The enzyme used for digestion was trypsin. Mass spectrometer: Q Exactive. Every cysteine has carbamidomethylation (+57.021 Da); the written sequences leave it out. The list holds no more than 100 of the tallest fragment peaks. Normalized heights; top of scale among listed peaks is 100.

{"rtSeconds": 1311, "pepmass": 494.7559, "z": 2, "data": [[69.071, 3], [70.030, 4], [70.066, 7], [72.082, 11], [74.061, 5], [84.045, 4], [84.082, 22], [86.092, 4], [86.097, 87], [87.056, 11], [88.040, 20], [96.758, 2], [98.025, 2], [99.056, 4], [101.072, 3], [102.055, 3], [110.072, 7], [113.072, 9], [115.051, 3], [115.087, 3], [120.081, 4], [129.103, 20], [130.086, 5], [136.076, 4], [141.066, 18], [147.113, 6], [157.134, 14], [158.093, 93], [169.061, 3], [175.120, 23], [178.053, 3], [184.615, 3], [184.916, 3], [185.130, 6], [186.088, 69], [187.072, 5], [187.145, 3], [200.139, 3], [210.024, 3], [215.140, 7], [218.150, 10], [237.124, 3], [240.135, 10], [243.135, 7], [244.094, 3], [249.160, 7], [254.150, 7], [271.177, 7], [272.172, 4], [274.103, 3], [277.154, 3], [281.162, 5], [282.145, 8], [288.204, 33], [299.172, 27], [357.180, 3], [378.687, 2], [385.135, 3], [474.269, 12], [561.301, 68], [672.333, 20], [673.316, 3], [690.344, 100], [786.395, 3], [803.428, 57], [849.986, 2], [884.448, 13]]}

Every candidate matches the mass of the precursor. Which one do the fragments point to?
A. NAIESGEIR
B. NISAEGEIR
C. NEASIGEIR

Chosen: A (NAIESGEIR).

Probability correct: 99%
Annotated peaks:
- 84.045: immonium E-H2O
- 86.097: immonium L/I
- 87.056: a1
- 102.055: immonium E
- 157.134: internal AI-CO
- 158.093: a2
- 169.061: b2-NH3
- 175.120: y1
- 185.130: internal AI
- 186.088: b2
- 187.072: internal GE
- 215.140: internal IE-CO
- 243.135: internal IE
- 271.177: a3
- 274.103: internal ESG
- 281.162: b3-H2O
- 282.145: b3-NH3
- 288.204: y2
- 299.172: b3
- 474.269: y4
- 561.301: y5
- 672.333: y6-H2O
- 673.316: y6-NH3
- 690.344: y6
- 786.395: y7-NH3
- 803.428: y7